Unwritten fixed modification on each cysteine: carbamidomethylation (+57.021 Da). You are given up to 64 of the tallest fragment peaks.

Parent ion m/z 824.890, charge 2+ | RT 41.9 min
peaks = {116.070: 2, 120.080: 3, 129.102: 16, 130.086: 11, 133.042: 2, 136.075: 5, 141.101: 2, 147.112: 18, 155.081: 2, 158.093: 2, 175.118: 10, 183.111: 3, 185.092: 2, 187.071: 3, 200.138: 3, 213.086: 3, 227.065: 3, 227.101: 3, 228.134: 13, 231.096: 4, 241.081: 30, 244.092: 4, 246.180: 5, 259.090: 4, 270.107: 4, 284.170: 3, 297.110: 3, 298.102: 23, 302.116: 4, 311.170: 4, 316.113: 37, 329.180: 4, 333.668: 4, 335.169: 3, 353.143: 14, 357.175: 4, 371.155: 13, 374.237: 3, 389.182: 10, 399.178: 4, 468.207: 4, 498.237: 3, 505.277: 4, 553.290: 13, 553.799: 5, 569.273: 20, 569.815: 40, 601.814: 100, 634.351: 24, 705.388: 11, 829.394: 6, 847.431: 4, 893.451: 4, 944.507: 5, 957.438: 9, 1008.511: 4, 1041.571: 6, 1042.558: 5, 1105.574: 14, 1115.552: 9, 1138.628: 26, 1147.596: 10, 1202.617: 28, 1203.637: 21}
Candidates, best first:
* EEGMPPGM(+15.99)VAPYQVK (prob. 0.99)
Mods: oxidation on M8
Formula: C72H113N17O23S2
Theoretical neutral mass: 1647.7637 Da
Share of listed intensity explained: 68%
Bonds covered: 10 of 14
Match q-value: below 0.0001
From protein: CobW C-terminal domain-containing protein (PANT1444_LOCUS19898, A0A7S0NEY4)
Protein positions: 234-248
Order not fixed by the main ion series: G7-V9, P11-Y12
Peak identities: 129.10: y1-H2O | 130.09: y1-NH3 | 136.08: Imm-Y | 147.11: y1 | 155.08: internal PG | 187.07: internal EG | 200.14: internal QV-CO | 228.13: internal QV | 231.10: a2 | 241.08: b2-H2O | 246.18: y2 | 259.09: b2 | 298.10: b3-H2O | 302.12: internal PGM(+15.99) | 316.11: b3 | 374.24: y3 | 389.18: internal PYQ | 498.24: internal PPGM(+15.99)V | 553.29: y10^2 | 569.27: internal PPGM(+15.99)VA | 569.82: y11-CH4SO^2 | 601.81: y11^2 | 634.35: y5 | 705.39: y6 | 1008.51: y9 | 1041.57: y10-CH4SO | 1105.57: y10 | 1202.62: y11

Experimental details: The sample material stems from Phaeocystis antarctica. Proteolytic enzyme: trypsin. Note that the instrument was Q Exactive.